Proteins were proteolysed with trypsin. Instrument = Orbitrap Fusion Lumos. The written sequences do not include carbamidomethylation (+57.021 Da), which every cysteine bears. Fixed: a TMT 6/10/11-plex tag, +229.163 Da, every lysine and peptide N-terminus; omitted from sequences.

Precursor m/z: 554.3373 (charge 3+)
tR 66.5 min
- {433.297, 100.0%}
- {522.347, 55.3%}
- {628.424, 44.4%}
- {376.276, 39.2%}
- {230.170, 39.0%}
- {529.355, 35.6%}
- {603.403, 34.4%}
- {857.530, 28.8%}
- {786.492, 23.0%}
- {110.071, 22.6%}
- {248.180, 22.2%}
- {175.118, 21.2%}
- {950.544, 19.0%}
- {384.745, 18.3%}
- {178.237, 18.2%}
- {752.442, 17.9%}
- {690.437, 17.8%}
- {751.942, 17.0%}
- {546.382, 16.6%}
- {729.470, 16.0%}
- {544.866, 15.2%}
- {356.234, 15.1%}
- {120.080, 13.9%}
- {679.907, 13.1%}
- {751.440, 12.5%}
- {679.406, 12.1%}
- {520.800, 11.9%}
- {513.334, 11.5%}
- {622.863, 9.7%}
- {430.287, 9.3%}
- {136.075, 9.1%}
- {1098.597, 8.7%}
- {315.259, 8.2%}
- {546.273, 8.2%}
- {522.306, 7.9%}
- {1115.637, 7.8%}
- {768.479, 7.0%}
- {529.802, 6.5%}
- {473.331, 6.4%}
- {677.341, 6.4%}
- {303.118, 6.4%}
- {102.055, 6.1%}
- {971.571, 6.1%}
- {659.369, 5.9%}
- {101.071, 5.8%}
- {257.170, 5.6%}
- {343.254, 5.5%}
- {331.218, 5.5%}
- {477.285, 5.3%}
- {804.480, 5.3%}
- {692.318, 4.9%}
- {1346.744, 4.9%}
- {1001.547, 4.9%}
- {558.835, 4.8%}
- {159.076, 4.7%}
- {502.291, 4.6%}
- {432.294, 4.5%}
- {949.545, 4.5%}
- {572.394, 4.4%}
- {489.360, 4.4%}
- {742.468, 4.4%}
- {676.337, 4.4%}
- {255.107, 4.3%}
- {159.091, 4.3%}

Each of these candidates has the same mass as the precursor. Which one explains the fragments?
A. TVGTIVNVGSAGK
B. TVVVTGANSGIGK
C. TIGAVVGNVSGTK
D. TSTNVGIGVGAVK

The answer is B. Counting the matched b and y ions gives 4 for A, 15 for B, 2 for C and 5 for D.

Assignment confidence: near certain
Ion assignments:
159.076 TG internal
230.170 cleaved tag
331.218 b1
376.276 y1
430.287 b2
433.297 y2
529.355 b3
546.382 y3
603.403 y4
628.424 b4
690.437 y5
729.470 b5
768.479 b6-H2O
786.492 b6
804.480 y6
857.530 b7
971.571 b8
1098.597 b10-NH3
1115.637 b10